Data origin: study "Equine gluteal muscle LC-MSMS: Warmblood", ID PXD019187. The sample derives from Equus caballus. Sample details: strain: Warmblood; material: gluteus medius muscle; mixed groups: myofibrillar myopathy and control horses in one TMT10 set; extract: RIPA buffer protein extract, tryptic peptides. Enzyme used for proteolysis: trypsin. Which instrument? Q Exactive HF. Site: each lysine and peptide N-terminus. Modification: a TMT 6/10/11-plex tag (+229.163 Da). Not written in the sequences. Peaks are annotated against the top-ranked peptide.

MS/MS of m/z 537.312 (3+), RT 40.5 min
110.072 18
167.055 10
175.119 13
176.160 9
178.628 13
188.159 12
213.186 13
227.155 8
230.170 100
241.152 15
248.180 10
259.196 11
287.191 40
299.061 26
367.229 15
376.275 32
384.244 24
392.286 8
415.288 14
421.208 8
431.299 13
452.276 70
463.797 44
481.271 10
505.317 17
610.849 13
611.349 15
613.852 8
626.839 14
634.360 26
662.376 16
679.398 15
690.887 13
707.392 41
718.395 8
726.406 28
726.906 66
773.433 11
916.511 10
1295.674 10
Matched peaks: 376.275 y_1, 505.317 y_2, 634.360 y_3, 452.276 y_5++, 613.852 y_8++, 662.376 y_9++, 287.191 b_1, 384.244 b_2, 707.392 b_5, 773.433 y_4-NH3, 259.196 a_1, 679.398 a_5, 421.208 internal-PPPE, 230.170 intact tag
Hits:
- GPPPELREEK: 99%
Mods: only the fixed ones; Chemical formula: C66[13C]8H122N16[15N]2O21; Calculated monoisotopic mass: 1608.9241 Da; Explained intensity: 50%; Cleavages seen: 6 of 9; Measured neutral mass: 1608.914 Da; Order not shown by the fragments: P3-E5, L6-R7